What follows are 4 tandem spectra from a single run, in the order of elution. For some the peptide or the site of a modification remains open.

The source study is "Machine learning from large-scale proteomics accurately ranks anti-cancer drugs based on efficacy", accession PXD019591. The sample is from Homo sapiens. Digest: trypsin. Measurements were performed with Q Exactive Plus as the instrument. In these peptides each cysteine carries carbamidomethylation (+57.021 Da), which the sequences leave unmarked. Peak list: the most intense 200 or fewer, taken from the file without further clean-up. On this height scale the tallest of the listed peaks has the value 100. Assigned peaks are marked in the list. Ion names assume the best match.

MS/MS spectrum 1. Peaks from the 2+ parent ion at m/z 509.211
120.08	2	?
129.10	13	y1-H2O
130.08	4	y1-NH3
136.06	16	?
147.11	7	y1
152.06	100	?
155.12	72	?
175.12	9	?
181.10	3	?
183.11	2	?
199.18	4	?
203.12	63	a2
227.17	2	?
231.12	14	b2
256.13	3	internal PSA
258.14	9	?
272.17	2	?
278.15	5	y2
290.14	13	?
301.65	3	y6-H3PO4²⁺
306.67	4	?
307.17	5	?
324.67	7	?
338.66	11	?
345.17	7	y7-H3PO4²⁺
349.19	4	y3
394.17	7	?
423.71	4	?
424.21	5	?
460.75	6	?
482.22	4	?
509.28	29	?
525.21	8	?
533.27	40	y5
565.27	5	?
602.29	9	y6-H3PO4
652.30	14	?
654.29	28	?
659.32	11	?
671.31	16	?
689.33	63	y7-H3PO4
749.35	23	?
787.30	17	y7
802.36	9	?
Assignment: VMSS[Phospho]PSAMK 0.98
Matched intensity: 37%
Protein match: BRCA1-associated RING domain protein 1 (BARD1, Q99728)
Order not fixed by the main ion series: V1-M2, S3-S4, P5-S6

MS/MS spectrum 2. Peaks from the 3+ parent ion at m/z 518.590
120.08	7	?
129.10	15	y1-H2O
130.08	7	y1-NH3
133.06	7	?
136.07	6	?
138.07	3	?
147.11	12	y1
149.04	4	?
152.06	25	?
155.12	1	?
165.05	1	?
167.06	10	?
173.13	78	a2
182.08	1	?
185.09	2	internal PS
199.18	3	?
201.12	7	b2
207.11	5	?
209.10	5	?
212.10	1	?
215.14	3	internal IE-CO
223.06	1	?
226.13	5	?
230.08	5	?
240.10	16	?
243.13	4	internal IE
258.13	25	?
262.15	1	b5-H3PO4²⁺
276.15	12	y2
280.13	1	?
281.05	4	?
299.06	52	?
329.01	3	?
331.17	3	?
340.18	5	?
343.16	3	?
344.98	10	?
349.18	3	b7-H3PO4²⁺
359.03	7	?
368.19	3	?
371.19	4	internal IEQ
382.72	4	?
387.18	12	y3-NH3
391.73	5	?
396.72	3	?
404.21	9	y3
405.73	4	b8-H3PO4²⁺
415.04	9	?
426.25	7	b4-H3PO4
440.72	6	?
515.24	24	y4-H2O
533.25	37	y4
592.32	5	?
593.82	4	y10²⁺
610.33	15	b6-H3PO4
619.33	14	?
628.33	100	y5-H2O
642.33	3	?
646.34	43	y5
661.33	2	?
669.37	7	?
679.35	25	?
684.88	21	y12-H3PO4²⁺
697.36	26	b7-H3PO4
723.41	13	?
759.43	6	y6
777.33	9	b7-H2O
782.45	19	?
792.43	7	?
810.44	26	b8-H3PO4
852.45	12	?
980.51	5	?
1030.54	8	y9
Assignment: SLS[Phospho]RPSSLIEQEK 0.98
Matched intensity: 58%
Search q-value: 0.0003
Protein match: A-kinase anchor protein 13 (AKAP13, Q12802)
Order not fixed by the main ion series: S1-L2, P5-S7

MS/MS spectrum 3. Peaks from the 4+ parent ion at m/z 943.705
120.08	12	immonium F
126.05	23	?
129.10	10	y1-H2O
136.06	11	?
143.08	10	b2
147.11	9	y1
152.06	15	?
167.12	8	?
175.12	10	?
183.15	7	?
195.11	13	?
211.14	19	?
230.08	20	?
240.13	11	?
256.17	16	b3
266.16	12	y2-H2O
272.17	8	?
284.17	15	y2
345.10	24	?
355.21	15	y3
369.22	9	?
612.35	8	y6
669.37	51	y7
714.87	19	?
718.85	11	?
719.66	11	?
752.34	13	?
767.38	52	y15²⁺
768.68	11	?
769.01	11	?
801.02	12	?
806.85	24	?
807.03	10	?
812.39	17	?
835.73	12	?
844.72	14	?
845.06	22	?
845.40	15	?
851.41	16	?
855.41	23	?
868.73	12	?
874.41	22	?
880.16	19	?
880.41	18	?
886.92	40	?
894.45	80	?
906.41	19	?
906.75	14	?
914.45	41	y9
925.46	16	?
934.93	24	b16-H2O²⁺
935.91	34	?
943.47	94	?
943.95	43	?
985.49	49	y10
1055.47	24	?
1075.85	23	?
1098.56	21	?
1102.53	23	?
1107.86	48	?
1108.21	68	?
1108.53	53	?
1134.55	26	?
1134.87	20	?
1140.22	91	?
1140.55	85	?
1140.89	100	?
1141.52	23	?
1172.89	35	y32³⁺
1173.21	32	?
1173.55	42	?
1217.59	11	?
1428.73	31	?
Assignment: AAIPPPVYEEQDRPRS[Phospho]PTGPSNSFLANMGGTVAHK 0.50 / AAIPPPVYEEQDRPRSPT[Phospho]GPSNSFLANMGGTVAHK 0.15 / AAIPPPVYEEQDRPRSPTGPSNS[Phospho]FLANMGGTVAHK 0.10 / AAIPPPVYEEQDRPRSPTGPS[Phospho]NSFLANMGGTVAHK 0.10
Localization is not certain.
Protein match: Splicing factor 45 (RBM17, Q96I25)

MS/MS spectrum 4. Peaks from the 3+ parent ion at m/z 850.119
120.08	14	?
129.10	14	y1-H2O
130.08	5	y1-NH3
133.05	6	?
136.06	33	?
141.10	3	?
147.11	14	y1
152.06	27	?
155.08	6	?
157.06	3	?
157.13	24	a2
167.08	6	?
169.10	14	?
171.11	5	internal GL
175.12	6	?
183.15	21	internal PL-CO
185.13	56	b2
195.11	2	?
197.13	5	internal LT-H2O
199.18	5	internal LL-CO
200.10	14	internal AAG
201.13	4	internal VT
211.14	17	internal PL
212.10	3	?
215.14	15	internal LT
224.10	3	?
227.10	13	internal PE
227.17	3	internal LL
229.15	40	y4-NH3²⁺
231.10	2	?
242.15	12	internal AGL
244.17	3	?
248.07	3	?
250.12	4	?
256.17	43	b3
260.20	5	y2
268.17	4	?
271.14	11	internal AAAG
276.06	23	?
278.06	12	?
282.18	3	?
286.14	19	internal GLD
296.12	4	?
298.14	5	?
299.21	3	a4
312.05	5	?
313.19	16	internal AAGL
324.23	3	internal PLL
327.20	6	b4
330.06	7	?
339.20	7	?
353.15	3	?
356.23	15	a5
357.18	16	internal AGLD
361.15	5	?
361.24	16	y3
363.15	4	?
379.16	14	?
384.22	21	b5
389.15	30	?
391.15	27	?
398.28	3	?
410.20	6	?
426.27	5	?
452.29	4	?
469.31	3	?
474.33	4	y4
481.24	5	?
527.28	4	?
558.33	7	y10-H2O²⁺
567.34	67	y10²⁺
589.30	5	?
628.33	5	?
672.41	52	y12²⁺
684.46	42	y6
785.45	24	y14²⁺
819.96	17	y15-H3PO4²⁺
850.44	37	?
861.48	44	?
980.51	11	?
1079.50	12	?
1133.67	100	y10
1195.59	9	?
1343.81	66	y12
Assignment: IAAAGLDVTS[Phospho]PEPLPTNHPLLTLK 0.98
Matched intensity: 65%
Protein match: Glyoxylate reductase/hydroxypyruvate reductase (GRHPR, Q9UBQ7)
Order not fixed by the main ion series: I1-A2, L6-S10, P11-E12, P13-L14, P15-H18, P19-L20